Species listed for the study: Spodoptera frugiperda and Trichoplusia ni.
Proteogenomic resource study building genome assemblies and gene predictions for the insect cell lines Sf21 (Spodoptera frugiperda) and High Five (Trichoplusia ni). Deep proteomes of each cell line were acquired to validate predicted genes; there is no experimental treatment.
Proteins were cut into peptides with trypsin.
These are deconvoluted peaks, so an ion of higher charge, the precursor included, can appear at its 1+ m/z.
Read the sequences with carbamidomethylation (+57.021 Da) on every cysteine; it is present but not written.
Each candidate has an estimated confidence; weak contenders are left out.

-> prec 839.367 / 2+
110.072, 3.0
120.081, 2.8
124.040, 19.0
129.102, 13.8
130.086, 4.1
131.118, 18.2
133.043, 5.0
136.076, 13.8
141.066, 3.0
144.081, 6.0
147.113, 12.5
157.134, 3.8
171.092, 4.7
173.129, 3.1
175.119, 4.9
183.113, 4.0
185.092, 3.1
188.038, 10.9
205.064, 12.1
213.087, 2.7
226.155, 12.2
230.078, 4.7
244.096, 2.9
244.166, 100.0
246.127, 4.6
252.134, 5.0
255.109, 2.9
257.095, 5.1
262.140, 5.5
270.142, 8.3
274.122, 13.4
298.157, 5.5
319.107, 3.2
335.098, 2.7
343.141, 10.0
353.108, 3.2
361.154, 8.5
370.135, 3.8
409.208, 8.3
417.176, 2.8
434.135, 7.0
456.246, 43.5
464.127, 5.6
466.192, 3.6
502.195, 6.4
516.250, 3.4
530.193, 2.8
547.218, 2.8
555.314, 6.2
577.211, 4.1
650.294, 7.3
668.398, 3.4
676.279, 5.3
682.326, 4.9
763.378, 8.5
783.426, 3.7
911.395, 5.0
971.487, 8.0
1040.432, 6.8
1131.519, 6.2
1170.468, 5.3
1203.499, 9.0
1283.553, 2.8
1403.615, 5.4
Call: GM[+15.9949]NDLCGMDLVPDPK
Reliability: confident
Calculated mass: 1676.7208 Da; Explained intensity: 56%; Organism: Spodoptera frugiperda
Interpreted peaks: 244.166 y2, 456.246 y4, 129.102 y1-H2O, 274.122 int. LC, 147.113 y1, 226.155 y2-H2O, 205.064 b2, 409.208 int. VPDP, 971.487 y9, 434.135 b4, 555.314 y5, 1131.519 y10, 464.127 int. CGMD, 133.043 imm(C(cam)), 230.078 int. ND, 246.127 int. LC-CO, 130.086 y1-NH3, 370.135 b4-CH4SO, 783.426 y7, 668.398 y6, 319.107 b3, 185.092 int. PD-CO, 141.066 b2-CH4SO, 255.109 b3-CH4SO, 530.193 b5-NH3, 547.218 b5, 213.087 int. PD